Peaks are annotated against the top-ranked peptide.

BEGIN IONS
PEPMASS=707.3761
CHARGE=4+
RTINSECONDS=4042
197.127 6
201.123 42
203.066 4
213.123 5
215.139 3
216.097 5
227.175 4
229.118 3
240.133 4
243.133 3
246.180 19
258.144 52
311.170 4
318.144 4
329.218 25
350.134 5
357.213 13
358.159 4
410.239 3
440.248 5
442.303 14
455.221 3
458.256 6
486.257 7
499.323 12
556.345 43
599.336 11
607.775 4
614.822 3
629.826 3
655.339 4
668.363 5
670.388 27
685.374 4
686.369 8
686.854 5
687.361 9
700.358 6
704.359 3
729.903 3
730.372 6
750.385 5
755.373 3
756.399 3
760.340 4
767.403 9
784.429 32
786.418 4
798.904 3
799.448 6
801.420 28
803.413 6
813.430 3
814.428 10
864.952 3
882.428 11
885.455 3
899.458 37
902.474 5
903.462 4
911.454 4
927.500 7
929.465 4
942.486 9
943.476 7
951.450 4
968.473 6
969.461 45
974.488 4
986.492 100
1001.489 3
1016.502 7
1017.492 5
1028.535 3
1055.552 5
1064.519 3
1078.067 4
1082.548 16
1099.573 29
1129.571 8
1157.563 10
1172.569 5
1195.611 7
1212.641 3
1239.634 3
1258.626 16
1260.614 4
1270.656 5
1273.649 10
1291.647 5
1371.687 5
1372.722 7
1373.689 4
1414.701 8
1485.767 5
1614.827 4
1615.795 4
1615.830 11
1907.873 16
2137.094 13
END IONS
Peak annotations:
246.180,y2 +VK
442.303,y4 +PV
499.323,y5 +G
556.345,y6 +G
670.388,y7 +N
784.429,y8 +N
899.458,y9 +D
986.492,y10 +S
1099.573,y11 +L
1212.641,y12 +I
201.123,b2 +SL
258.144,b3 +G
357.213,b4 +V
458.256,b5 +T
730.372,b8 +SQG
801.420,b9 +A
929.465,b11 +GA
1016.502,b12 +S
1129.571,b13 +L
1372.722,b15 +KD
686.854,b15++
1614.827,b17 +IE
767.403,y8-NH3
882.428,y9-NH3
968.473,y10-H2O
969.461,y10-NH3
1082.548,y11-NH3
2137.094,y22-NH3
240.133,b3-H2O
440.248,b5-H2O
655.339,b7-H2O
911.454,b11-H2O
798.904,b17-H2O++
329.218,a4
197.127,int(PV)
203.066,int(SD)
215.139,int(IE-CO)
216.097,int(SQ)
227.175,int(IL)
229.118,int(DI)
243.133,int(IE)
311.170,int(GGPV)
358.159,int(DIE)
486.257,int(KDIE)
Candidate peptides:
#1 SLGVTSQGAGASLKDIEILSDNNGGPVVK [confident]
Formula: C120H204N34O44; Calculated monoisotopic mass: 2825.4771 Da; Mass error: -0.6 ppm; Matched intensity: 69%; Bonds covered: 20 of 28; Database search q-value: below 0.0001; Source protein: Fatty acid synthase subunit alpha (SMACR_00841, A0A8S8ZM27); Protein positions: 1356-1384; Protein's organism: Sordaria macrospora; Observed mass: 2825.475 Da; Residues the ladder does not order: S1-L2, S6-G8, G10-A11, K14-D15, I16-E17, P26-V27, V28-K29

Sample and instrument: organism=Sordaria macrospora. Conditions of this sample: strain: R19027 (wild type); genotype: wild type; genome: PRJNA391581; material: mycelium; time: 7 days; medium: BMM liquid medium; method: trypsin digestion, pH 8. Peptides were generated by digestion with trypsin.